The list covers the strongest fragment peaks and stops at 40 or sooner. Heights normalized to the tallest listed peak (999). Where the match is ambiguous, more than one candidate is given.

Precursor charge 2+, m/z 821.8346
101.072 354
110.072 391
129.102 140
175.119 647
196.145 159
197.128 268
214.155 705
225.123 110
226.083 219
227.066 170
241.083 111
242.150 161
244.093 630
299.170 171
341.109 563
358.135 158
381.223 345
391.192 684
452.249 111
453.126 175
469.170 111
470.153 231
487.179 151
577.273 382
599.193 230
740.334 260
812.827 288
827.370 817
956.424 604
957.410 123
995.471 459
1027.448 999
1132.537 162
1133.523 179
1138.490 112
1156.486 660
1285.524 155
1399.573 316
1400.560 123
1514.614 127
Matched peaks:
| m/z | ion |
|---|---|
| 175.119 | y1 |
| 391.192 | y3 |
| 577.273 | y4 |
| 740.334 | y5 |
| 827.370 | y6 |
| 956.424 | y7 |
| 1027.448 | y8 |
| 1156.486 | y9 |
| 1285.524 | y10 |
| 1399.573 | y11 |
| 1514.614 | y12 |
| 244.093 | b2 |
| 358.135 | b3 |
| 487.179 | b4 |
| 1138.490 | y9-H2O |
| 226.083 | b2-H2O |
| 227.066 | b2-NH3 |
| 341.109 | b3-NH3 |
| 469.170 | b4-H2O |
| 470.153 | b4-NH3 |
| 599.193 | b5-NH3 |
| 101.072 | a1 |
| 812.827 | precursor-H2O++ |
ID: QDNEEAESYWSER 99%
Formula: C68H95N19O29 | Mass error: +0.2 ppm | Backbone bonds with an ion: 11 of 12 | Precursor neutral mass: 1641.655 Da | Stretches of unproven order: S11-E12

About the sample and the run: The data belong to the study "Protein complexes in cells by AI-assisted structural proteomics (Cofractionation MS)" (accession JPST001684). The sample is from Bacillus subtilis subsp. subtilis str. 168. Sample details: strain: 168. For digestion, trypsin was used. Acquired on Q Exactive.